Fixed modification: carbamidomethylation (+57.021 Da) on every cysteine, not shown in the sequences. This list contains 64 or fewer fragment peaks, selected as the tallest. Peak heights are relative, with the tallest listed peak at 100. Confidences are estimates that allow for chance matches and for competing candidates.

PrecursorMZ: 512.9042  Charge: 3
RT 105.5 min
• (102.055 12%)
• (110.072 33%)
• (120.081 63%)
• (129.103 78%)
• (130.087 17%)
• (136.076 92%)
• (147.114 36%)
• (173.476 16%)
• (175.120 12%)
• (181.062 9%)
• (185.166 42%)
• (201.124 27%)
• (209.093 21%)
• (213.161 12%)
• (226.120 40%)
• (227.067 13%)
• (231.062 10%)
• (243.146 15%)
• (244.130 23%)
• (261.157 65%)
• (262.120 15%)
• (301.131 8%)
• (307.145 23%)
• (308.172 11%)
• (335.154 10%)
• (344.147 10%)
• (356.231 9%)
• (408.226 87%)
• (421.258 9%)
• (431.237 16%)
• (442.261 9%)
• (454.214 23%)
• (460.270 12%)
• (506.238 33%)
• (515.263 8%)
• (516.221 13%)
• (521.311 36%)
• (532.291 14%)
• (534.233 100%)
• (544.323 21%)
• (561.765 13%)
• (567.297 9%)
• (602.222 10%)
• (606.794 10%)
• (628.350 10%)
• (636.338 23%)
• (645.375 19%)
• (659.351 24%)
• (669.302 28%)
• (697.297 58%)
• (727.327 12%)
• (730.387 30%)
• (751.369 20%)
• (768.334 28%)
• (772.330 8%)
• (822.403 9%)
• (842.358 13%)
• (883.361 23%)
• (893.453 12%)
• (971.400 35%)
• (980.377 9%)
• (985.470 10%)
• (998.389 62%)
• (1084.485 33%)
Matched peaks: 102.055 a1 | 110.072 imm H | 120.081 imm F | 129.103 y1-H2O | 130.087 y1-NH3 | 136.076 imm Y | 147.114 y1 | 227.067 b2-H2O | 231.062 int. DD | 243.146 y2-H2O | 244.130 y2-NH3 | 261.157 y2 | 262.120 int. FN | 301.131 int. HY | 308.172 int. GLH | 344.147 int. DDL | 408.226 y3 | 521.311 y4 | 534.233 b5-H2O | 561.765 y9 2+ | 636.338 y5 | 697.297 b6-H2O | 751.369 y6 | 768.334 b7-H2O | 822.403 y7 | 883.361 b8-H2O | 985.470 y8 | 998.389 b9-H2O
First choice: EN[Deamidated]GLHYADDLFNK
Reliability: 0.95
Formula: C68H97N17O24 | Intensity explained: 60% | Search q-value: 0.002 | Species: Nitratidesulfovibrio vulgaris | Precursor neutral mass: 1535.691 Da

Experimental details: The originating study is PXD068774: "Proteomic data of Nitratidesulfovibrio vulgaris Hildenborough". Species sampled: Nitratidesulfovibrio vulgaris str. Hildenborough. Experimental condition: strain: Hildenborough DSM 644; material: whole cell pellet; treatment: no sulfamethoxazole; dose: 0 µM; medium: hydrogen, acetate, sulfate; time: day 31, late stationary phase; extract: tryptic digest of crude extract. Cleavage enzyme: trypsin. MS2 spectra: HCD, acquired on Orbitrap Fusion.